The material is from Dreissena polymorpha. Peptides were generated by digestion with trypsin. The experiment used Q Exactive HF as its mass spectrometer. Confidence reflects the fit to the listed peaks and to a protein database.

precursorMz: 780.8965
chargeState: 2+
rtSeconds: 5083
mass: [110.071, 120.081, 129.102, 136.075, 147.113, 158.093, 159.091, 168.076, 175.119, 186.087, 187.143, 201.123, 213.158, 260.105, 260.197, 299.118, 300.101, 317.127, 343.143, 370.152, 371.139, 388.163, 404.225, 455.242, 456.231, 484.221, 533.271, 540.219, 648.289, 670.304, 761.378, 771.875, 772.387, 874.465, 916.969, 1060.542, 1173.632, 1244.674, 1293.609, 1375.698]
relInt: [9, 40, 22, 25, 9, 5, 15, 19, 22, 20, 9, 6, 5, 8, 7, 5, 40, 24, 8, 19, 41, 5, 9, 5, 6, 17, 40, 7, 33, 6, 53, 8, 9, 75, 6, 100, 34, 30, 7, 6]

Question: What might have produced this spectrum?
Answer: QGMALWLLDEATGR
Confidence: confident, 99%
Could also be: nothing close

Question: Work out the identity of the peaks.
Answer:
175.119 y1
404.225 y4
533.271 y5
648.289 y6
761.378 y7
874.465 y8
1060.542 y9
1173.632 y10
1244.674 y11
1375.698 y12
186.087 b2
317.127 b3
388.163 b4
168.076 b2-H2O
299.118 b3-H2O
300.101 b3-NH3
370.152 b4-H2O
371.139 b4-NH3
484.221 b5-NH3
670.304 b6-NH3
158.093 a2
771.875 parent-H2O++
772.387 parent-NH3++
260.105 GMA internal
159.091 imm(W)

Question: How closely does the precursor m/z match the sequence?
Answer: That is an error of +1.2 ppm, since the calculated m/z is 780.8956.

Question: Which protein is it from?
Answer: Carboxypeptidase regulatory-like domain-containing protein (DPMN_005284, A0A9D4MSY7), residues 367 to 380; it is shared, with other genes numbering 1.

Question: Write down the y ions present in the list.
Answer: y1, y4, y5, y6, y7, y8, y9, y10, y11 and y12.

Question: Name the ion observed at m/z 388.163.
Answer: The identity of the m/z 388.163 peak is b4: the first 4 residues (QGMA), charge 1+.